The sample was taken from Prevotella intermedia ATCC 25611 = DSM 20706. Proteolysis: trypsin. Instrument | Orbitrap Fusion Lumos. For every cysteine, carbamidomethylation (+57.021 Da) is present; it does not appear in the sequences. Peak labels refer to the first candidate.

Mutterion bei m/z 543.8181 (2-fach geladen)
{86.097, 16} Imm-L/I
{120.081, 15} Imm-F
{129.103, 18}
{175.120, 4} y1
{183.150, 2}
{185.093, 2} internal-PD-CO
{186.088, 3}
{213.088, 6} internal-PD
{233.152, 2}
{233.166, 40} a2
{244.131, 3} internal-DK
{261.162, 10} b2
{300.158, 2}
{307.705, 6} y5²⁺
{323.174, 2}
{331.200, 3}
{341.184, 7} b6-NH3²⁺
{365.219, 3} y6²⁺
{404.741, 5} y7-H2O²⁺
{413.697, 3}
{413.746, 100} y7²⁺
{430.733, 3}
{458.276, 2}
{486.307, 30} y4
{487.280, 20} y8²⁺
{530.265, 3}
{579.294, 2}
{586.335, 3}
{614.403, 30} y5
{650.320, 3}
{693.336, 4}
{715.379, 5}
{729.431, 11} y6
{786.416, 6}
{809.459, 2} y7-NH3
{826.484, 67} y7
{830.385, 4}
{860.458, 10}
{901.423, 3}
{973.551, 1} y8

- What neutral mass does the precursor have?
  The value is 1085.622 Da, the product of (m/z − 1.00728) and 2.

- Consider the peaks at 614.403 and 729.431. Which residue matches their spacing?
  That is a gap of 115.028, so it matches aspartate (D) (residue mass 115.027).

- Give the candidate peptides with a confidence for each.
  IFPDKPITR
Chance of being right: 99%
Next best: none
Probably mixed in: ADLAEQSPVR (2+, m/z 543.28): 300.158 is b3, 458.276 is y4, 586.335 is y5, 715.379 is y6, 786.416 is y7